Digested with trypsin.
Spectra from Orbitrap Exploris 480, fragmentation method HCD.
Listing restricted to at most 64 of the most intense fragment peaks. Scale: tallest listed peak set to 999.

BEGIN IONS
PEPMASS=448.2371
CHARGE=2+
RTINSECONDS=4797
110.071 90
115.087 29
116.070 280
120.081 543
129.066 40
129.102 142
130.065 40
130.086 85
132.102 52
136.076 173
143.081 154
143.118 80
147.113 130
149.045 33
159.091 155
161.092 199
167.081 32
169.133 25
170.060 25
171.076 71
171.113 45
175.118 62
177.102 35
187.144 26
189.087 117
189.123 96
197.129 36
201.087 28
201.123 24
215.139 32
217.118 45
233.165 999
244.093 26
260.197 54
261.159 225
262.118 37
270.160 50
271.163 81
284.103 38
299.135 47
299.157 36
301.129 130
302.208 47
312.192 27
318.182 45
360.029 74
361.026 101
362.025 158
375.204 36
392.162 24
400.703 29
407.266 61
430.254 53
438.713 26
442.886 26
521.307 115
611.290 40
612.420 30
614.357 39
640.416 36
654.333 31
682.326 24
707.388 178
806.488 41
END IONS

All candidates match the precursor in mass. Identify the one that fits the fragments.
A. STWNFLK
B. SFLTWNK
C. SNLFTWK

Candidate A.

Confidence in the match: 95%
What each peak is: 147.113: y1, 260.197: y2, 407.266: y3, 521.307: y4, 261.159: y4²⁺, 707.388: y5, 189.087: b2, 129.102: y1-H2O, 130.086: y1-NH3, 171.076: b2-H2O, 161.092: a2, 375.204: int. NFL, 120.081: immonium F, 159.091: immonium W